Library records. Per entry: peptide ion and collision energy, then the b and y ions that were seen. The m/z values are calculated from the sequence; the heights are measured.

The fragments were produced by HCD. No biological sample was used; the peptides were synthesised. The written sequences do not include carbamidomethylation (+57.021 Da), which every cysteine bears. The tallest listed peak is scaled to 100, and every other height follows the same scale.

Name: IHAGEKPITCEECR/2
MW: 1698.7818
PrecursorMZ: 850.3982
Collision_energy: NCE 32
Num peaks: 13
251.150 74 b2
322.187 43 b3
335.150 18 y2
508.251 26 b5
596.776 9 y9(2+)
636.346 18 b6
725.327 19 y12(2+)
793.856 44 y13(2+)
967.397 15 y7
1064.450 100 y8
1192.545 21 y9
1378.609 25 y11
1449.646 46 y12

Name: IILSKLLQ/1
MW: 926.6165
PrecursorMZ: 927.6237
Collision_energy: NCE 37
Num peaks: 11
147.076 11 y1
227.175 100 b2
260.160 11 y2
340.259 26 b3
427.292 13 b4
501.340 8 y4
555.386 24 b5
588.372 6 y5
668.471 43 b6
701.456 1 y6
781.555 4 b7

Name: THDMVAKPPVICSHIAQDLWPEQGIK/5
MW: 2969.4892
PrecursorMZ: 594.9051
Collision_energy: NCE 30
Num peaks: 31
147.113 6 y1
239.114 14 b2
317.218 1 y3
336.190 17 y6(2+)
354.141 6 b3
429.229 3 y7(2+)
440.721 4 b8(2+)
445.277 5 y4
485.181 4 b4
525.259 8 b14(3+)
538.781 3 b10(2+)
543.285 1 y9(2+)
562.953 2 b15(3+)
574.320 6 y5
586.632 2 b16(3+)
595.324 100 b11(2+)
629.319 5 b17(3+)
632.321 1 y16(3+)
655.287 6 b6
667.661 42 b18(3+)
671.372 59 y6
675.339 1 b12(2+)
699.375 1 y12(2+)
705.356 3 b19(3+)
783.382 5 b7
787.384 5 b14(2+)
843.926 2 b15(2+)
857.452 5 y7
879.445 3 b16(2+)
880.435 2 b8
1000.988 7 b18(2+)

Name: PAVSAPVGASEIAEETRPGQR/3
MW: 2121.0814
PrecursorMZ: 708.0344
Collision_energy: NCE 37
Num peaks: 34
169.097 93 b2
175.119 12 y1
268.166 20 b3
303.178 1 y2
355.198 11 b4
357.704 3 y6(2+)
360.199 1 y3
422.225 3 y7(2+)
426.235 5 b5
457.252 22 y4
522.265 1 y9(2+)
578.807 7 y10(2+)
613.353 1 y5
622.356 1 b7
643.328 1 y11(2+)
686.844 5 y12(2+)
714.401 6 y6
722.363 5 y13(2+)
750.874 22 y14(2+)
800.408 11 y15(2+)
843.443 3 y7
848.934 100 y16(2+)
884.453 17 y17(2+)
927.969 41 y18(2+)
966.489 1 b11
972.486 1 y8
977.503 16 y19(2+)
1013.022 10 y20(2+)
1043.523 2 y9
1156.607 2 y10
1285.650 1 y11
1372.682 2 y12
1443.719 1 y13
1500.740 2 y14

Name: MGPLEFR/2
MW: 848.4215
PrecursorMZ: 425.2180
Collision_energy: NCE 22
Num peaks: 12
175.119 1 y1
189.069 9 b2
286.122 3 b3
322.187 6 y2
331.187 100 y5(2+)
359.698 17 y6(2+)
399.206 1 b4
451.230 9 y3
528.249 1 b5
564.314 6 y4
661.367 19 y5
718.388 40 y6

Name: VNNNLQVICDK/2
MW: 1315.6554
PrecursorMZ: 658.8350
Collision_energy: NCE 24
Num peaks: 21
147.113 7 y1
214.119 44 b2
262.140 23 y2
328.162 13 b3
422.170 100 y3
438.236 2 y7(2+)
442.204 15 b4
535.254 83 y4
552.279 25 y9(2+)
555.289 22 b5
609.301 34 y10(2+)
634.323 63 y5
683.347 11 b6
762.381 84 y6
782.416 13 b7
875.466 46 y7
895.500 9 b8
989.508 35 y8
1055.530 2 b9
1103.551 74 y9
1217.594 10 y10

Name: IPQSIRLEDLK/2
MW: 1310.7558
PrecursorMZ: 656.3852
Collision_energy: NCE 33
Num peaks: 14
147.113 49 y1
211.144 12 b2
260.197 63 y2
375.224 4 y3
526.790 9 b9(2+)
551.317 6 y9(2+)
599.843 100 y10(2+)
773.452 4 y6
937.547 2 b8
973.568 30 y8
1052.573 75 b9
1101.626 29 y9
1165.658 6 b10
1198.679 18 y10

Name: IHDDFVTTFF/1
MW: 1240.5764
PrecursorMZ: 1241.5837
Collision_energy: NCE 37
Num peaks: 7
166.086 3 y1
251.150 100 b2
313.155 3 y2
366.177 39 b3
481.204 69 b4
628.273 45 b5
727.341 11 b6

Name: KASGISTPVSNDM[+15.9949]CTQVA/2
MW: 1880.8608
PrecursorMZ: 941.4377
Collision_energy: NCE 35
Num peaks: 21
189.123 11 y2
200.139 24 b2
287.171 11 b3
317.182 6 y3
344.193 7 b4
418.230 2 y4
421.243 2 b9(2+)
457.277 58 b5
544.309 29 b6
578.260 3 y5
579.293 16 b12(2+)
645.357 100 b7
652.811 10 b13(2+)
783.350 3 b15(2+)
841.478 61 b9
847.380 3 b16(2+)
928.510 11 b10
1042.553 9 b11
1157.580 13 b12
1237.519 5 y11
1304.615 9 b13

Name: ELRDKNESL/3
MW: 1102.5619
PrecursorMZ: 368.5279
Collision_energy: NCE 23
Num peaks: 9
132.102 100 y1
219.134 18 y2
378.704 4 b6(2+)
399.235 4 b3
431.225 15 y7(2+)
443.225 13 b7(2+)
486.741 47 b8(2+)
487.767 17 y8(2+)
642.357 7 b5

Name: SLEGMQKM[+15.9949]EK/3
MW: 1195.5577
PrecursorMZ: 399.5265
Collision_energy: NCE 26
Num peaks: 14
147.113 11 y1
201.123 22 b2
276.155 4 y2
340.176 2 y5(2+)
405.696 8 y6(2+)
423.191 8 y3
434.207 37 y7(2+)
498.728 100 y8(2+)
525.733 1 b9(2+)
551.286 13 y4
555.270 22 y9(2+)
679.344 8 y5
810.385 2 y6
867.406 6 y7